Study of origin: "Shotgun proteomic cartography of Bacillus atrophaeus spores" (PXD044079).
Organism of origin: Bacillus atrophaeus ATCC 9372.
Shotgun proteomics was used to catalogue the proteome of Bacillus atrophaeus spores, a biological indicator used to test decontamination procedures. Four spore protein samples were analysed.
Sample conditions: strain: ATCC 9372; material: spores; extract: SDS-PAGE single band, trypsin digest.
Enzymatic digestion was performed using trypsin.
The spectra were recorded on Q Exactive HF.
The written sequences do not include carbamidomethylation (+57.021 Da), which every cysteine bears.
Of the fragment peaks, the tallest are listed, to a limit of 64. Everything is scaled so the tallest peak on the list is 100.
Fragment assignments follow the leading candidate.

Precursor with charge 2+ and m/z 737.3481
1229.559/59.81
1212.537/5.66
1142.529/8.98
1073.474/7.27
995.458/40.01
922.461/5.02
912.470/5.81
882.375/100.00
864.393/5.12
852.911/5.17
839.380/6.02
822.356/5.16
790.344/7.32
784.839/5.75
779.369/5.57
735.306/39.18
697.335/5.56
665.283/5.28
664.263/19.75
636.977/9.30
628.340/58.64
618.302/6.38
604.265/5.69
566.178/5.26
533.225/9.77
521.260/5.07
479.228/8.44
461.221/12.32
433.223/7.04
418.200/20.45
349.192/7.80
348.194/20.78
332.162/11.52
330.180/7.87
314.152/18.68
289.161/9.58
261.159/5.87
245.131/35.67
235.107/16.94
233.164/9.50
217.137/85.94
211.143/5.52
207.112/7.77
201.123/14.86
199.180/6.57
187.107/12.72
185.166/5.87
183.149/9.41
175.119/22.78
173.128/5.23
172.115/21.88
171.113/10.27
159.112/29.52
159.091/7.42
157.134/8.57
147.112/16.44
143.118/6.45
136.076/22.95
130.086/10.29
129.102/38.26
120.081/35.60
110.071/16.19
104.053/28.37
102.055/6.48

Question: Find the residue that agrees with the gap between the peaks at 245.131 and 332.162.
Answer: Delta = 87.031; match: serine (S) (residue mass 87.032).

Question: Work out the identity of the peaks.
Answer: 175.12 (y1 +R), 289.16 (y2 +N), 418.20 (y3 +E), 533.23 (y4 +D), 664.26 (y5 +M), 735.31 (y6 +A), 882.38 (y7 +F), 995.46 (y8 +I), 1142.53 (y9 +F), 1229.56 (y10 +S), 245.13 (b2 +MI), 332.16 (b3 +S), 479.23 (b4 +F), 1212.54 (y10-NH3), 314.15 (b3-H2O), 461.22 (b4-H2O), 217.14 (a2), 173.13 (int. IS-CO), 201.12 (int. IS), 207.11 (int. SF-CO), 233.16 (int. FI-CO), 235.11 (int. SF), 261.16 (int. FI), 102.06 (imm(E)), 104.05 (imm(M)), 120.08 (imm(F))

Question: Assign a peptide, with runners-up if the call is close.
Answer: MISFIFAMDENR, 99%

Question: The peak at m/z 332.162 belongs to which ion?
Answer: At m/z 332.162 the ion is b3, which denotes the first 3 residues (MIS), charge 1+.

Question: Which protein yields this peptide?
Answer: Dihydrofolate reductase (BATR1942_08755, A0ABN3ZBY4), residues 1 to 12.

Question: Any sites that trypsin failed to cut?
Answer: Zero.